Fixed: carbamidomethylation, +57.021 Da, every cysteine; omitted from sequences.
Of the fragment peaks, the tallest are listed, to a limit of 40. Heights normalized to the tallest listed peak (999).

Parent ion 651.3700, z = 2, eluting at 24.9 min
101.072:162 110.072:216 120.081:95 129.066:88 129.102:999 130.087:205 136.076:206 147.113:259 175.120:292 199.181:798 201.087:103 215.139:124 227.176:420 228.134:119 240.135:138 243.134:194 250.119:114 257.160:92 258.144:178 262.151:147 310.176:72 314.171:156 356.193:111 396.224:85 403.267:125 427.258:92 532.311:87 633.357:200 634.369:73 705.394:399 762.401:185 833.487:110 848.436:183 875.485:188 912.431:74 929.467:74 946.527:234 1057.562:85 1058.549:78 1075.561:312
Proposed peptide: ILEALETEKQK (99%)
PTMs: none
Chemical formula: C57H100N14O20
Calculated mass: 1300.7238 Da
Precursor error: +1.2 ppm
Backbone bonds with an ion: 8 of 10
Source protein: Kinesin-like protein KIF14 (KIF14, Q15058)
Position in protein: 1050-1060
Species: Homo sapiens
Measured neutral mass: 1300.725 Da
Fragment ions: 129.102 y1-H2O, 199.181 a2, 227.176 b2, 1075.561 y9, 147.113 y1, 946.527 y8, 130.087 y1-NH3, 633.357 y5, 243.134 int LE, 875.485 y7, 762.401 y6, 258.144 y2-NH3, 101.072 Q immonium, 314.171 int LEA, 403.267 y3, 215.139 int LE-CO, 201.087 int EA, 257.160 y2-H2O, 427.258 b4, 532.311 y4, 1057.562 y9-H2O

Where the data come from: Origin (species): Homo sapiens. Conditions of this sample: material: purified centrosomes; extract: centrosome fraction; method: nanoLC-MS/MS, Q Exactive. Proteolytic enzyme: trypsin. How were the ions fragmented? By HCD.